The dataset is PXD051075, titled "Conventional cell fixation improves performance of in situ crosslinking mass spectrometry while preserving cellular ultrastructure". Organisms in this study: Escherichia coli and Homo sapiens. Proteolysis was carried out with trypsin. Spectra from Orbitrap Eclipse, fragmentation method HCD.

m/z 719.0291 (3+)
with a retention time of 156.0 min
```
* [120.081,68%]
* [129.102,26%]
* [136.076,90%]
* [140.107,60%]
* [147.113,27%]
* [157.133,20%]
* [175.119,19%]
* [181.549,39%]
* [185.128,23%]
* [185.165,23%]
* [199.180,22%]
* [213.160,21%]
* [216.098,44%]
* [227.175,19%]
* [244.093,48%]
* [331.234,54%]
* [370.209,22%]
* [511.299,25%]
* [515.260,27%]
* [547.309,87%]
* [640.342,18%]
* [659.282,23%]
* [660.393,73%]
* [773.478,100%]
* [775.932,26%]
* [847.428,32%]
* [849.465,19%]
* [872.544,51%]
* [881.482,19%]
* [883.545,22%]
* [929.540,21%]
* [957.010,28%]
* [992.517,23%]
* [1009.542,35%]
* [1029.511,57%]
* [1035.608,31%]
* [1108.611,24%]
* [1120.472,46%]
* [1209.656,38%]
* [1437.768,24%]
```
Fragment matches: 147.113 [y1 +K], 331.234 [y2 +K[Propionyl]], 547.309 [y4 +SE], 660.393 [y5 +L], 773.478 [y6 +L], 872.544 [y7 +V], 1035.608 [y8 +Y], 370.209 [b3 +GQK[Propionyl]], 659.282 [b5 +C[Carbamidomethyl]E], 1120.472 [b9], 129.102 [y1-18], 185.165 [int(VL-28)], 199.180 [int(LL-28)], 213.160 [int(VL)], 216.098 [int(QD-28)], 227.175 [int(LL)], 244.093 [int(QD)], 120.081 [Imm-F], 136.076 [Imm-Y]
ID: GQK[Propionyl]C[Carbamidomethyl]EFQDAYVLLSEK[Propionyl]K
Confidence: fairly high, 90%
Molecular formula: C96H151N23O31S | Precursor mass error: -0.6 ppm | Matched intensity: 59% | Bonds covered: 9 of 16 | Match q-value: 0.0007 | Measured neutral mass: 2154.065 Da | Order not fixed by the main ion series: G1-K3, C4-E5, F6-A9, S14-E15